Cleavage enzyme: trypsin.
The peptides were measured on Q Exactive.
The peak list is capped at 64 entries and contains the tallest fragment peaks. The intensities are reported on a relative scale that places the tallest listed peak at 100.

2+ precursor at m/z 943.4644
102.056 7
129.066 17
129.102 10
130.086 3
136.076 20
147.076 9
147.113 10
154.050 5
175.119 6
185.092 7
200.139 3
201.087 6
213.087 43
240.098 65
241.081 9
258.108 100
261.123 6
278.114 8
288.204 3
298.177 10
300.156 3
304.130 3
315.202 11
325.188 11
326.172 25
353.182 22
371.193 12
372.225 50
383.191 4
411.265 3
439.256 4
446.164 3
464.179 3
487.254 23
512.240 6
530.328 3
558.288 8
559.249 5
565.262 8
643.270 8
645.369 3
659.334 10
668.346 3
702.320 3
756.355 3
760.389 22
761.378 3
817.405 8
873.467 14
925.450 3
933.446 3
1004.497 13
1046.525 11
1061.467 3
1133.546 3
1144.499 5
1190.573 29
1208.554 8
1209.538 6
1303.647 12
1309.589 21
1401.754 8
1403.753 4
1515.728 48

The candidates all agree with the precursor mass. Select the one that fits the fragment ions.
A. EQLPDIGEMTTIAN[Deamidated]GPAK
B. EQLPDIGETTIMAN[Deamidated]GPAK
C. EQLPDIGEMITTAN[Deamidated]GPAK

Option C: EQLPDIGEMITTAN[Deamidated]GPAK.

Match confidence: 99%
Fragment ions:
102.056,a1
129.102,y1-H2O
130.086,y1-NH3
147.113,y1
185.092,int. PD-CO
200.139,y2-H2O
213.087,int. PD
240.098,b2-H2O
241.081,b2-NH3
258.108,b2
298.177,y3-NH3
300.156,int. IGE
315.202,y3
326.172,int. LPD
353.182,b3-H2O
371.193,b3
372.225,y4
383.191,int. PDIG
439.256,int. LPDI
487.254,y5
558.288,y6
565.262,b5-H2O
659.334,y7
760.389,y8
873.467,y9
1004.497,y10
1133.546,y11
1190.573,y12
1303.647,y13
1515.728,y15